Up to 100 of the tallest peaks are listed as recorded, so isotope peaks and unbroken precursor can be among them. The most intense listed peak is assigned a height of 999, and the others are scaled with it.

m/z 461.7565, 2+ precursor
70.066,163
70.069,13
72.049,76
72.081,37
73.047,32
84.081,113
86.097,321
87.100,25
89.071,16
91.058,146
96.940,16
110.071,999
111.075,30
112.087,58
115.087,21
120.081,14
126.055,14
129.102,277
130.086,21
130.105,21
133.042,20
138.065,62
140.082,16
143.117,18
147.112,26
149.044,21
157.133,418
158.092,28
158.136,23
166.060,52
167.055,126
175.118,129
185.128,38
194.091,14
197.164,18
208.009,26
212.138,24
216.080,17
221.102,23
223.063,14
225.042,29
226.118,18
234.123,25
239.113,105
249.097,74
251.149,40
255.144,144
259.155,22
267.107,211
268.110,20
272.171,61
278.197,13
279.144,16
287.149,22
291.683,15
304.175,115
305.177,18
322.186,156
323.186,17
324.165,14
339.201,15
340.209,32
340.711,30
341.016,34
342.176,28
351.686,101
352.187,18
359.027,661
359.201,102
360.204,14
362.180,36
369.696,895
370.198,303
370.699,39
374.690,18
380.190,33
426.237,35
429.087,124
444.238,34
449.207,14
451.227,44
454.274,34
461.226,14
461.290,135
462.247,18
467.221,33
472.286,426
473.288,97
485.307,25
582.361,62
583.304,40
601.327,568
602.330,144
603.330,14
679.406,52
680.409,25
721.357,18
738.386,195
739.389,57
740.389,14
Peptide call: AIHELSPR
Est. probability: 99%
Modifications: none
Chemical formula: C40H67N13O12
Intensity explained: 69%
Bonds covered: 7 of 7
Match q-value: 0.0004
Protein: Nif-specific regulatory protein NifA (nifA, A0A0K2GIZ6)
Position in protein: 238-245
Precursor neutral mass: 921.498 Da
Peaks accounted for:
70.066: immonium P
86.097: immonium L/I
87.100: immonium L/I M+1
110.071: immonium H
111.075: immonium H M+1
112.087: immonium R-NH3
157.133: a2
158.092: y1-NH3
158.136: a2 M+1
175.118: y1
185.128: b2
226.118: b4++
239.113: int. HE-CO
249.097: int. HE-H2O
251.149: int. IH
255.144: y2-NH3
267.107: int. HE
268.110: int. HE M+1
272.171: y2
304.175: b3-H2O
305.177: b3-H2O M+1
322.186: b3
323.186: b3 M+1
342.176: y3-NH3
359.201: y3
360.204: y3 M+1
362.180: int. IHE-H2O
369.696: y6++
370.198: y6++ M+1
370.699: y6++ M+2
380.190: int. IHE
426.237: y7++
451.227: b4
454.274: y4-H2O
467.221: int. HELS
472.286: y4
473.288: y4 M+1
601.327: y5
602.330: y5 M+1
603.330: y5 M+2
721.357: y6-NH3
738.386: y6
739.389: y6 M+1
740.389: y6 M+2

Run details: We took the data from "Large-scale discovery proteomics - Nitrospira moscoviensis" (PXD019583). Organism of origin: Nitrospira moscoviensis. Recorded for this sample: run type: fraction series; strain: M-1; genome: NZ_CP011801.1; material: cells; medium: NOB mineral salts medium with nitrite; setting: membrane bioreactor, steady state; extract: soluble protein fraction, high pH reversed-phase fractionated; fraction: high pH fraction 3. Peptides were generated by digestion with trypsin. The instrument used was Q Exactive.